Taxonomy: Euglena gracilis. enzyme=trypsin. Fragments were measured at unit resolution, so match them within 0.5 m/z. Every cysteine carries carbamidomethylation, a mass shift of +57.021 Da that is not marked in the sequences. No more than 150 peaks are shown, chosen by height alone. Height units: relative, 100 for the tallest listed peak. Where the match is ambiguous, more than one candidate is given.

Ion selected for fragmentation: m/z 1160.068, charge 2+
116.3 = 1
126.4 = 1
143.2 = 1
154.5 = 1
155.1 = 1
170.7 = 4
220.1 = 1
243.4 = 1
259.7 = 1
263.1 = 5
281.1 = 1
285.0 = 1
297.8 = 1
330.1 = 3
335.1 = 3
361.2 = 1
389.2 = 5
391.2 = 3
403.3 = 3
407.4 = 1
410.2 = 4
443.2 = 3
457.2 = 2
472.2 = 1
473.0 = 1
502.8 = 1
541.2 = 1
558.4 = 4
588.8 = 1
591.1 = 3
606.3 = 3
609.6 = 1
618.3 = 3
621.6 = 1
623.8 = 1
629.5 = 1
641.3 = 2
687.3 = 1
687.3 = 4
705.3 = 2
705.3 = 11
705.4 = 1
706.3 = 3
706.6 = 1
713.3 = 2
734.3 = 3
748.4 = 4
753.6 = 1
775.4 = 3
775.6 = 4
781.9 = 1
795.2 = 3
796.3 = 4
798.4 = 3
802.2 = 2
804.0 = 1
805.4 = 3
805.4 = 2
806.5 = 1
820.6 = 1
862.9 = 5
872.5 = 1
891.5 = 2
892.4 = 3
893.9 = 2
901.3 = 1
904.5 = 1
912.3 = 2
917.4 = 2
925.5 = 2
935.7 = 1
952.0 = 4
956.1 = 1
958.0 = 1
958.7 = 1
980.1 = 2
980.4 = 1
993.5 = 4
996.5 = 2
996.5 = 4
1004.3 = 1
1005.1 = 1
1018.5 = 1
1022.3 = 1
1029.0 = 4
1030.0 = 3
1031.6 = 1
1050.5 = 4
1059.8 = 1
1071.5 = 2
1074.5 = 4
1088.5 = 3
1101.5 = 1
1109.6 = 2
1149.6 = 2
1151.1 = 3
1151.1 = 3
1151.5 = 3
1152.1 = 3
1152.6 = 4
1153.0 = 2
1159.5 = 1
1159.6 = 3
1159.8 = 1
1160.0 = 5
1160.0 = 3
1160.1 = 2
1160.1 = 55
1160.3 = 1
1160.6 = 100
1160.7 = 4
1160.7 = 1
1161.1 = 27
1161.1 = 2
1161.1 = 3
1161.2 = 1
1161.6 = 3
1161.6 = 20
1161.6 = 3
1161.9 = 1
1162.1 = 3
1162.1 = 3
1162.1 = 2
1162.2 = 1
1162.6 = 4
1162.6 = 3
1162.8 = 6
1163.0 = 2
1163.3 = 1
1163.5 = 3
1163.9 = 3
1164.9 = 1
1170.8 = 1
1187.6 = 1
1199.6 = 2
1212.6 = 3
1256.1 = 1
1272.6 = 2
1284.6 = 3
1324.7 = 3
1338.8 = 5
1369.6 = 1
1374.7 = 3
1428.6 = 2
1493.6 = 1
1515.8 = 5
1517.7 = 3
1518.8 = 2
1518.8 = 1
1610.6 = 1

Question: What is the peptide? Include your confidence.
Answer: YVAGTNVVSGVYLSEYENNIK (confidence 0.98)

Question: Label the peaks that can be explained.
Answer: b7 (705.3); y13 (1515.8); b2 (263.1); y18++ (993.5); b7-H2O (687.3); y8 (996.5); y19++ (1029.0); b4 (391.2); parent-H2O++ (1151.1); b6 (606.3); y7-NH3 (892.4); y9 (1109.6); b9 (891.5); y10 (1272.6); y12 (1428.6)

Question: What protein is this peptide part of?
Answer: methylmalonyl-CoA mutase (MCM, B7XBM0), residues 550 to 570.

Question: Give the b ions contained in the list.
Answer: b2, b4, b6, b7 and b9.

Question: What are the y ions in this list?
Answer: y8, y9, y10, y12, y13, y18 and y19.